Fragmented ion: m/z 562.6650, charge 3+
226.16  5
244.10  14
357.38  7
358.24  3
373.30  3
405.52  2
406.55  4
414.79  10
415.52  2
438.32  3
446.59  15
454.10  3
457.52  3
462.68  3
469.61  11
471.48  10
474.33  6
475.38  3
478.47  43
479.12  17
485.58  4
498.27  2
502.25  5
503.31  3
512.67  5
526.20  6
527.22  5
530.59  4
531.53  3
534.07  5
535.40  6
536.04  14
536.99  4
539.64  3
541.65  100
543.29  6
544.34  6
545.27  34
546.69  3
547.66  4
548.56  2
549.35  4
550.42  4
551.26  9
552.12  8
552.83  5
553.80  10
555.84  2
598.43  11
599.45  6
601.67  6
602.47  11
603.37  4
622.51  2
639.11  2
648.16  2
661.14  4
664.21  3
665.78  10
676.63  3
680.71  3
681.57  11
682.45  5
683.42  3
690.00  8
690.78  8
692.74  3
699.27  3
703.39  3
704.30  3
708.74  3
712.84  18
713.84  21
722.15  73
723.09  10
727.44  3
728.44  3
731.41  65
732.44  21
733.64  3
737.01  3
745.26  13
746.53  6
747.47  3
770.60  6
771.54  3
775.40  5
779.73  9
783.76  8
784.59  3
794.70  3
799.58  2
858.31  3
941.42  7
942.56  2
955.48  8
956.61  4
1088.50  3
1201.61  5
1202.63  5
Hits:
* GRLFQEPLM(ox)LKIPK 99%
Modifications: oxidation on M9 | Chemical formula: C78H132N20O19S | Intensity explained: 44% | Bond coverage: 9 of 13 | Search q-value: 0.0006 | Taxon: Mus musculus | Precursor neutral mass: 1684.973 Da
Ion assignments:
244.10 → y2 +PK
598.43 → y5 +LKI
745.26 → y6 +M(ox)
478.47 → y8++ +PL
474.33 → b4
602.47 → b5 +Q
731.41 → b6 +E
414.79 → b7++ +P
941.42 → b8 +L
471.48 → b8++
1088.50 → b9 +M(ox)
545.27 → b9++
1201.61 → b10 +L
665.78 → b11++ +K
722.15 → b12++ +I
536.04 → b9-H2O++
712.84 → b12-H2O++
603.37 → b5 isotope
732.44 → b6 isotope
942.56 → b8 isotope
1202.63 → b10 isotope

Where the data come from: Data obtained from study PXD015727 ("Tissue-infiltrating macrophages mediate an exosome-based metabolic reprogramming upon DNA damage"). Organism(s): Mus musculus. Experimental condition: run type: fraction series; material: bone marrow-derived macrophage conditioned medium; medium: serum-free medium; time: 24 hours culture; extract: SDS-PAGE gel slices, in-gel trypsin digest. The digesting enzyme was trypsin. The instrument in this experiment was LTQ Orbitrap. Low-resolution MS/MS; allow 0.5 m/z on fragment masses.